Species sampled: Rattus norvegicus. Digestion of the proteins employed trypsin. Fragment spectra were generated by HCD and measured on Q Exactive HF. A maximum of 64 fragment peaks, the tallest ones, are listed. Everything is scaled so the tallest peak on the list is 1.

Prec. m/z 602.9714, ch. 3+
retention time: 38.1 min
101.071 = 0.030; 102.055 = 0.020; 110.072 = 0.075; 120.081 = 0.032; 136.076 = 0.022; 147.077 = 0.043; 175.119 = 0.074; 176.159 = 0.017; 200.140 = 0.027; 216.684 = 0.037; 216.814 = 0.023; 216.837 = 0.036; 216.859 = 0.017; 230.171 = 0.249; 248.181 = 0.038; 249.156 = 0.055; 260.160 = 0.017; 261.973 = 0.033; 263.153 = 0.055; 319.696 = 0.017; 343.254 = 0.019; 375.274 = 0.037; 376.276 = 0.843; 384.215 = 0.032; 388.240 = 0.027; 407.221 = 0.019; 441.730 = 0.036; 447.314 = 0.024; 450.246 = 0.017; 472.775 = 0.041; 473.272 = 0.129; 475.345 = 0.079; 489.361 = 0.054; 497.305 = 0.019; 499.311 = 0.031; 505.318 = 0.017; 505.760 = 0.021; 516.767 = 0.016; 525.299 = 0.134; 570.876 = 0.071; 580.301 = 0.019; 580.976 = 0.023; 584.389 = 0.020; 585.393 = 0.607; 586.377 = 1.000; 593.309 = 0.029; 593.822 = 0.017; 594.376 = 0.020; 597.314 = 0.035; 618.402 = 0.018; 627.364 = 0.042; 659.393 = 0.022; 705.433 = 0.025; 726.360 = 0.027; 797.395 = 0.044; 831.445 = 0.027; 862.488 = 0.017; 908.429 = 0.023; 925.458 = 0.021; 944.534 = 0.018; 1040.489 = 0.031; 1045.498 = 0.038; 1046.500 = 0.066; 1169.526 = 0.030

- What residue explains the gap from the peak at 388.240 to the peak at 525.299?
  They sit 137.059 apart, and that matches histidine (H) (residue mass 137.059).

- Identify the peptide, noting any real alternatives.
  [+229.1629]-ASHIEDQAEQFFR
Confidence in the match: 99%

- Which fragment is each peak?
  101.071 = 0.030 [immonium Q]; 102.055 = 0.020 [immonium E]; 110.072 = 0.075 [immonium H]; 120.081 = 0.032 [immonium F]; 136.076 = 0.022 [?]; 147.077 = 0.043 [?]; 175.119 = 0.074 [y1]; 176.159 = 0.017 [?]; 200.140 = 0.027 [?]; 216.684 = 0.037 [?]; 216.814 = 0.023 [?]; 216.837 = 0.036 [?]; 216.859 = 0.017 [?]; 230.171 = 0.249 [intact tag]; 248.181 = 0.038 [?]; 249.156 = 0.055 [?]; 260.160 = 0.017 [?]; 261.973 = 0.033 [?]; 263.153 = 0.055 [b3^2]; 319.696 = 0.017 [b4^2]; 343.254 = 0.019 [?]; 375.274 = 0.037 [?]; 376.276 = 0.843 [?]; 384.215 = 0.032 [b5^2]; 388.240 = 0.027 [b2]; 407.221 = 0.019 [?]; 441.730 = 0.036 [b6^2]; 447.314 = 0.024 [?]; 450.246 = 0.017 [?]; 472.775 = 0.041 [?]; 473.272 = 0.129 [?]; 475.345 = 0.079 [?]; 489.361 = 0.054 [?]; 497.305 = 0.019 [a3]; 499.311 = 0.031 [?]; 505.318 = 0.017 [?]; 505.760 = 0.021 [b7^2]; 516.767 = 0.016 [?]; 525.299 = 0.134 [b3]; 570.876 = 0.071 [?]; 580.301 = 0.019 [?]; 580.976 = 0.023 [?]; 584.389 = 0.020 [?]; 585.393 = 0.607 [?]; 586.377 = 1.000 [?]; 593.309 = 0.029 [?]; 593.822 = 0.017 [?]; 594.376 = 0.020 [?]; 597.314 = 0.035 [y4]; 618.402 = 0.018 [?]; 627.364 = 0.042 [?]; 659.393 = 0.022 [?]; 705.433 = 0.025 [?]; 726.360 = 0.027 [y5]; 797.395 = 0.044 [y6]; 831.445 = 0.027 [?]; 862.488 = 0.017 [?]; 908.429 = 0.023 [y7-NH3]; 925.458 = 0.021 [y7]; 944.534 = 0.018 [?]; 1040.489 = 0.031 [y8]; 1045.498 = 0.038 [?]; 1046.500 = 0.066 [?]; 1169.526 = 0.030 [y9]